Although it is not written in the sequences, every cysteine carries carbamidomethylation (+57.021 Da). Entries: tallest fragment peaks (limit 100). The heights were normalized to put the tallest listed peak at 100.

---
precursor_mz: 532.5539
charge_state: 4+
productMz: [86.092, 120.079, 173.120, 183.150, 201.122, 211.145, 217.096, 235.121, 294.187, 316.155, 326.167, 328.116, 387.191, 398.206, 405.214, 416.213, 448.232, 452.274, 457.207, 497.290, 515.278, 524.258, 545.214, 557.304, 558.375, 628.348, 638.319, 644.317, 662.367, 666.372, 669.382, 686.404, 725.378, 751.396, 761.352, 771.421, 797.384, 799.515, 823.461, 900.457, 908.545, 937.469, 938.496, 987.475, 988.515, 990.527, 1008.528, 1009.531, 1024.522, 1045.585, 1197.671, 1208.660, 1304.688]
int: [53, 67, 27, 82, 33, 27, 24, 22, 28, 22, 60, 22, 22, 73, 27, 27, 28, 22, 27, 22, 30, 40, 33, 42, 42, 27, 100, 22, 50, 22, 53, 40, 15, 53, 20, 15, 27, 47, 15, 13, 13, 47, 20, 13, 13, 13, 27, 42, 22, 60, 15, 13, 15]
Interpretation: NSTIVFPLPIDMLQGIIGAK - high, 90%
Modified residues: none | Elemental formula: C98H163N23O27S | Mass error: +2.6 ppm | Matched intensity: 28% | Cleavages seen: 7 of 19 | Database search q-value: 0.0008 | Source protein: Stomatin (STOM, P27105) | Species: Homo sapiens | Precursor neutral mass: 2126.186 Da | Residues whose order the peaks leave open: N1-I4, P7-L8, P9-I10, L13-K20
What each peak is: 799.52: y8+ | 1045.59: y10+ | 628.35: y12++ | 416.21: b4+ | 515.28: b5+ | 662.37: b6+ | 1197.67: b11+ | 201.12: y2-NH3+ | 669.38: y7-NH3+ | 398.21: b4-H2O+ | 120.08: imm F

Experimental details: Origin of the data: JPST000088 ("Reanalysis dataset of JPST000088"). Organism: Homo sapiens. Raw data were re-searched with three search engines and a combined score under target-decoy FDR control. Runs are repeated analyses of the same fibroblast line, with no experimental groups. Digestion was done with trypsin. Mass spectrometer used: TripleTOF 5600.